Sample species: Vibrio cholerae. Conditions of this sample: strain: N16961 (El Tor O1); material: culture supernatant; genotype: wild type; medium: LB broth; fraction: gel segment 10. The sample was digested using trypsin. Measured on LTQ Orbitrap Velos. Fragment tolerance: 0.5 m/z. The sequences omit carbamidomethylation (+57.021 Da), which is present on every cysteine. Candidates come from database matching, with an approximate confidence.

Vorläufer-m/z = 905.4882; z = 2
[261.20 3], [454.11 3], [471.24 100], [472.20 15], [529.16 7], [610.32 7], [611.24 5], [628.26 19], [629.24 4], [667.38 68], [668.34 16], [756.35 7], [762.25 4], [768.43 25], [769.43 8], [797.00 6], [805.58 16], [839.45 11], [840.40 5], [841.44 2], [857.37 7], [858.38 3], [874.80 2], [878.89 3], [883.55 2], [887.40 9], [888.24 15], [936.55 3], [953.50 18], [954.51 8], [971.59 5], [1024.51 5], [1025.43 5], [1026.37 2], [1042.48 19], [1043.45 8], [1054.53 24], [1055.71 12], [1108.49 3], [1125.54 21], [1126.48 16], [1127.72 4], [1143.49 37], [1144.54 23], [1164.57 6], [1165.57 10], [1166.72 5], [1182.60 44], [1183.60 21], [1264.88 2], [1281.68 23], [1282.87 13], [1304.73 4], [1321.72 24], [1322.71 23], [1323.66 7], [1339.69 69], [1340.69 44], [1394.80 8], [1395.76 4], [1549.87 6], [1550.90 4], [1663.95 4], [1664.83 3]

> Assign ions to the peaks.
261.20 [y2]; 471.24 [y4]; 667.38 [y6]; 768.43 [y7]; 839.45 [y8]; 953.50 [y9]; 1054.53 [y10]; 1182.60 [y11]; 1281.68 [y12]; 1394.80 [y13]; 805.58 [y15^2+]; 529.16 [b5]; 628.26 [b6]; 756.35 [b7]; 857.37 [b8]; 971.59 [b9]; 1042.48 [b10]; 1143.49 [b11]; 1339.69 [b13]; 1549.87 [b15]; 1663.95 [b16]; 936.55 [y9-17]; 1164.57 [y11-18]; 1165.57 [y11-17]; 610.32 [b6-18]; 1024.51 [b10-18]; 1025.43 [b10-17]; 1125.54 [b11-18]; 1321.72 [b13-18]; 472.20 [y4 iso1]; 629.24 [b6 iso1]; 668.34 [y6 iso1]; 769.43 [y7 iso1]; 858.38 [b8 iso1]; 1026.37 [b10-17 iso1]; 1043.45 [b10 iso1]; 1055.71 [y10 iso1]; 1144.54 [b11 iso1]; 1166.72 [y11-17 iso1]; 1183.60 [y11 iso1]; 1282.87 [y12 iso1]; 1322.71 [b13-18 iso1]; 1340.69 [b13 iso1]; 1395.76 [y13 iso1]; 1550.90 [b15 iso1]; 1664.83 [b16 iso1]

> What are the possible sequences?
1. AESQLVQTNATPVPLNK, probability 99%

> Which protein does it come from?
Flagellar hook-length control protein FliK (D6U24_00260, A0A2V4P7U3), residues 520 to 536; the same sequence is also encoded elsewhere (other genes: 7).